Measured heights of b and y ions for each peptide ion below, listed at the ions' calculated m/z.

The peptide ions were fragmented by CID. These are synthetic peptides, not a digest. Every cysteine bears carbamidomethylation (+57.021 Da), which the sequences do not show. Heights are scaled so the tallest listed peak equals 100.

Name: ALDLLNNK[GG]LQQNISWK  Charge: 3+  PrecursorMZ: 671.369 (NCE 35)
picco 300.155: 25.0 b3+
picco 333.192: 4.0 y2+
picco 388.208: 2.0 y6++
picco 413.239: 20.0 b4+
picco 420.224: 21.0 y3+
picco 452.238: 6.0 y7++
picco 498.777: 12.0 b8++
picco 508.780: 20.0 y8++
picco 526.324: 21.0 b5+
picco 533.308: 8.0 y4+
picco 555.319: 13.0 b9++
picco 619.349: 12.0 b10++
picco 629.849: 33.0 y9++
picco 640.366: 9.0 b6+
picco 647.351: 15.0 y5+
picco 683.378: 2.0 b11++
picco 686.870: 19.0 y10++
picco 740.399: 6.0 b12++
picco 743.892: 89.0 y11++
picco 754.409: 7.0 b7+
picco 775.410: 25.0 y6+
picco 796.941: 18.0 b13++
picco 800.434: 65.0 y12++
picco 840.457: 7.0 b14++
picco 856.976: 95.0 y13++
picco 903.468: 31.0 y7+
picco 914.489: 100.0 y14++
picco 933.497: 6.0 b15++
picco 971.031: 2.0 y15++
picco 996.547: 10.0 b8+
picco 1016.552: 7.0 y8+
picco 1109.631: 6.0 b9+

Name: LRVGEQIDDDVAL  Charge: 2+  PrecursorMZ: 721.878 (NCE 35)
picco 270.192: 2.0 b2+
picco 302.207: 2.0 y3+
picco 417.234: 2.0 y4+
picco 426.282: 1.0 b4+
picco 513.764: 2.0 b9++
picco 532.261: 2.0 y5+
picco 555.325: 6.0 b5+
picco 571.278: 17.0 b10++
picco 620.812: 65.0 b11++
picco 647.288: 24.0 y6+
picco 656.331: 100.0 b12++
picco 665.336: 6.0 y12++
picco 683.383: 6.0 b6+
picco 760.372: 2.0 y7+
picco 796.468: 11.0 b7+
picco 888.431: 2.0 y8+
picco 911.495: 6.0 b8+
picco 1026.521: 7.0 b9+
picco 1141.548: 9.0 b10+
picco 1173.563: 4.0 y11+
picco 1240.617: 25.0 b11+
picco 1311.654: 3.0 b12+

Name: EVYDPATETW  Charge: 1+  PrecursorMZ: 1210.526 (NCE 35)
picco 507.209: 2.0 b4+
picco 536.235: 1.0 y4+
picco 604.261: 2.0 b5+
picco 675.298: 12.0 b6+
picco 704.325: 63.0 y6+
picco 776.346: 22.0 b7+
picco 819.352: 20.0 y7+
picco 905.389: 100.0 b8+
picco 982.415: 12.0 y8+
picco 1006.436: 100.0 b9+

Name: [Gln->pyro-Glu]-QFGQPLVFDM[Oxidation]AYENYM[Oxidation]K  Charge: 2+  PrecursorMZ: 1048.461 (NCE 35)
picco 444.188: 18.0 b4+
picco 457.212: 7.0 y3+
picco 541.241: 11.0 b5+
picco 571.254: 12.0 y4+
picco 598.734: 1.0 y9++
picco 654.325: 38.0 b6+
picco 700.297: 15.0 y5+
picco 721.802: 2.0 y11++
picco 753.393: 42.0 b7+
picco 778.344: 2.0 y12++
picco 826.870: 100.0 y13++
picco 863.360: 13.0 y6+
picco 890.900: 2.0 y14++
picco 900.461: 10.0 b8+
picco 919.410: 12.0 y15++
picco 934.398: 8.0 y7+
picco 1015.488: 1.0 b9+
picco 1081.433: 7.0 y8+
picco 1162.524: 3.0 b10+
picco 1196.460: 28.0 y9+
picco 1233.561: 6.0 b11+
picco 1343.528: 82.0 y10+
picco 1396.624: 7.0 b12+
picco 1442.597: 20.0 y11+
picco 1525.667: 5.0 b13+
picco 1639.710: 2.0 b14+
picco 1652.734: 8.0 y13+
picco 1802.773: 2.0 b15+

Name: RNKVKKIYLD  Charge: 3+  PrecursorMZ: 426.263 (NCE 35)
picco 134.045: 8.7 y1+
picco 136.079: 8.7 b2++
picco 247.129: 13.0 y2+
picco 249.661: 34.8 b4++
picco 313.708: 13.0 b5++
picco 377.756: 8.7 b6++
picco 390.237: 8.7 y6++
picco 399.246: 34.8 b3+
picco 410.192: 4.3 y3+
picco 434.298: 43.5 b7++
picco 439.771: 13.0 y7++
picco 498.315: 8.7 b4+
picco 515.830: 95.6 b8++
picco 560.840: 17.4 y9++
picco 572.372: 100.0 b9++
picco 626.410: 8.7 b5+
picco 651.371: 8.7 y5+
picco 779.466: 13.0 y6+

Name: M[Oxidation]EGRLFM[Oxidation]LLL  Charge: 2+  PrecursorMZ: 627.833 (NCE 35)
picco 245.186: 1.0 y2+
picco 449.202: 5.0 b7++
picco 505.744: 67.0 b8++
picco 554.315: 1.0 y9++
picco 562.286: 100.0 b9++
picco 603.292: 1.0 b5+
picco 750.360: 2.0 b6+
picco 897.396: 3.0 b7+
picco 1010.480: 6.0 b8+